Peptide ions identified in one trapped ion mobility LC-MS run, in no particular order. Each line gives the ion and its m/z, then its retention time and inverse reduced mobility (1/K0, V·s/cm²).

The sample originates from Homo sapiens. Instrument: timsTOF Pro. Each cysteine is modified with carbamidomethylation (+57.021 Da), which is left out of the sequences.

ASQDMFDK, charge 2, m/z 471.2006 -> 1/K0 0.812, RT 25.4 min
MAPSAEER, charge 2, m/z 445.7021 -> 1/K0 0.799, RT 13.3 min
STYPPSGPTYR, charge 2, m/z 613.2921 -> 1/K0 0.928, RT 30.6 min
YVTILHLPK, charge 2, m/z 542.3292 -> 1/K0 0.927, RT 51.6 min
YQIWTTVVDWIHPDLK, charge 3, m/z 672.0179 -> 1/K0 0.901, RT 98.2 min
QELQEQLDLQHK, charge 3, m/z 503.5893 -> 1/K0 0.805, RT 37.6 min
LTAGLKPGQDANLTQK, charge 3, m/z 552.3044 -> 1/K0 0.803, RT 34.5 min
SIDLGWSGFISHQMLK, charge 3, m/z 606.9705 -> 1/K0 0.915, RT 81.9 min
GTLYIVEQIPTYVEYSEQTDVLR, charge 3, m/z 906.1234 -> 1/K0 1.006, RT 98.8 min
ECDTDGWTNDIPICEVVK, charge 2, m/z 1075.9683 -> 1/K0 1.155, RT 79.0 min
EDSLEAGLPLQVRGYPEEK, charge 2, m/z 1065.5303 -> 1/K0 1.214, RT 72.0 min
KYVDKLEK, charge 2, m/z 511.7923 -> 1/K0 0.850, RT 13.7 min
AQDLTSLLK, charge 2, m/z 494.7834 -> 1/K0 0.857, RT 56.8 min
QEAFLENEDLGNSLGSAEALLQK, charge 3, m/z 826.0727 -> 1/K0 1.049, RT 88.7 min
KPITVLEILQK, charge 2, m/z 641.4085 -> 1/K0 0.962, RT 62.5 min
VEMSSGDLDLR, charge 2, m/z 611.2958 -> 1/K0 0.925, RT 47.1 min
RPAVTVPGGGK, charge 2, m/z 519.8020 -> 1/K0 0.852, RT 21.2 min
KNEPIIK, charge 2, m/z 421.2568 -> 1/K0 0.782, RT 4.7 min
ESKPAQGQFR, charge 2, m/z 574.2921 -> 1/K0 0.875, RT 12.2 min
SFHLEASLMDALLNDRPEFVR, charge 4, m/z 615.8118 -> 1/K0 0.903, RT 93.4 min
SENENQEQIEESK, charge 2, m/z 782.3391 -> 1/K0 0.985, RT 19.7 min
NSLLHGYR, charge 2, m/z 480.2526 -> 1/K0 0.835, RT 24.8 min
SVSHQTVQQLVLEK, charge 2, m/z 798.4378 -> 1/K0 1.049, RT 40.9 min
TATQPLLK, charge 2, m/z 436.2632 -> 1/K0 0.784, RT 26.8 min
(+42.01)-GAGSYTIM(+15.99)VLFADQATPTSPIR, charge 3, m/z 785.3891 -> 1/K0 0.938, RT 79.8 min
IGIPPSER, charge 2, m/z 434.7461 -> 1/K0 0.803, RT 14.3 min
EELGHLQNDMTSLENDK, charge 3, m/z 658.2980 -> 1/K0 0.862, RT 51.6 min
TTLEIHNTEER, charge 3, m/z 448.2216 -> 1/K0 0.765, RT 24.5 min
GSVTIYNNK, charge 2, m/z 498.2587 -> 1/K0 0.838, RT 23.5 min
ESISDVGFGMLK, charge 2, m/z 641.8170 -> 1/K0 0.960, RT 71.1 min
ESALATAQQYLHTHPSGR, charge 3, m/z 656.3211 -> 1/K0 0.922, RT 48.8 min
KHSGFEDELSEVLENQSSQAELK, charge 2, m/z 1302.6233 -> 1/K0 1.338, RT 68.5 min
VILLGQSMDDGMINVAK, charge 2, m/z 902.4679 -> 1/K0 1.141, RT 77.1 min
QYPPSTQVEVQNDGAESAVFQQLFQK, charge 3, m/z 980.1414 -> 1/K0 1.102, RT 84.6 min
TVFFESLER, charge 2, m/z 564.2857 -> 1/K0 0.879, RT 60.8 min
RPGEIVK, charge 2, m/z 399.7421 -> 1/K0 0.780, RT 3.2 min
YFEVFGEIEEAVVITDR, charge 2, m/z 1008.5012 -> 1/K0 1.165, RT 85.7 min
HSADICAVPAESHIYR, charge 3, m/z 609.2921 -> 1/K0 0.932, RT 37.2 min
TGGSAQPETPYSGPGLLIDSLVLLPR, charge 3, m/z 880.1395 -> 1/K0 1.050, RT 106.4 min
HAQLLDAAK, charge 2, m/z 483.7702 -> 1/K0 0.834, RT 21.2 min
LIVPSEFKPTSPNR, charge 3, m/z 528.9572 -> 1/K0 0.825, RT 49.0 min
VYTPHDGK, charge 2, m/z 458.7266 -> 1/K0 0.808, RT 2.3 min